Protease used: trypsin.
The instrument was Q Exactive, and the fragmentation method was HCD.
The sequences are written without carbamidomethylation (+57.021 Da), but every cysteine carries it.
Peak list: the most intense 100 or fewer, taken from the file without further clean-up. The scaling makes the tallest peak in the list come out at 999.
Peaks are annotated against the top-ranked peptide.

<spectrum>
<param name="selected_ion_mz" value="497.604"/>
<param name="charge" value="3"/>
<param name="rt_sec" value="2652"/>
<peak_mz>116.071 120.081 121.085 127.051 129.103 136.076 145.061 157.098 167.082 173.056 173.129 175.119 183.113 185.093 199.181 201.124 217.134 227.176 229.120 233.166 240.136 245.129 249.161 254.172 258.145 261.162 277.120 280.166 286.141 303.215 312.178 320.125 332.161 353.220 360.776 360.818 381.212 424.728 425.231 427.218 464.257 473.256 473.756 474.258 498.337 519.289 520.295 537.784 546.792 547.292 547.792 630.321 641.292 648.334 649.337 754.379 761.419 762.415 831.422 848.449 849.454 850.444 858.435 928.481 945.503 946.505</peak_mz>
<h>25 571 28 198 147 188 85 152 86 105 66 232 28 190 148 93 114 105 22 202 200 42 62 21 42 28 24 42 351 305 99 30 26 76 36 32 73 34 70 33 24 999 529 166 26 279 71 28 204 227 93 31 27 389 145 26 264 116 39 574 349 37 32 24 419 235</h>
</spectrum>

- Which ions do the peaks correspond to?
  y1 +R = 175.12; y2 +K = 303.22; y4 +SE = 519.29; y5 +E = 648.33; y6 +I = 761.42; y6^2+ = 381.21; y7 +S = 848.45; y7^2+ = 424.73; y8 +P = 945.50; y8^2+ = 473.26; y9^2+ +F = 546.79; b2 +GD = 173.06; b3 +L = 286.14; y5-18 = 630.32; y7-17 = 831.42; y8-17 = 928.48; y9-18^2+ = 537.78; a2 = 145.06; a3 = 258.15; internal PS-28 = 157.10; internal PS-18 = 167.08; internal SI-28 = 173.13; internal SI-18 = 183.11; internal PS = 185.09; internal LL-28 = 199.18; internal SI = 201.12; internal FP-28 = 217.13; internal LL = 227.18; internal DL = 229.12; internal LF-28 = 233.17; internal FP = 245.13; internal LF = 261.16; internal FPS = 332.16; internal PSIE = 427.22; immonium F = 120.08; immonium F isotope = 121.09; y8^2+ isotope = 473.76; y8^2+ 2nd isotope = 474.26; y4 isotope = 520.30; y9^2+ isotope = 547.29; y9^2+ 2nd isotope = 547.79; y5 isotope = 649.34; y7 isotope = 849.45; y8 isotope = 946.51

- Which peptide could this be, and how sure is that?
  GDLLFPSIESEKR (prob. 0.99)

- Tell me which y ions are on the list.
  y1, y2, y4, y5, y6, y7, y8 and y9.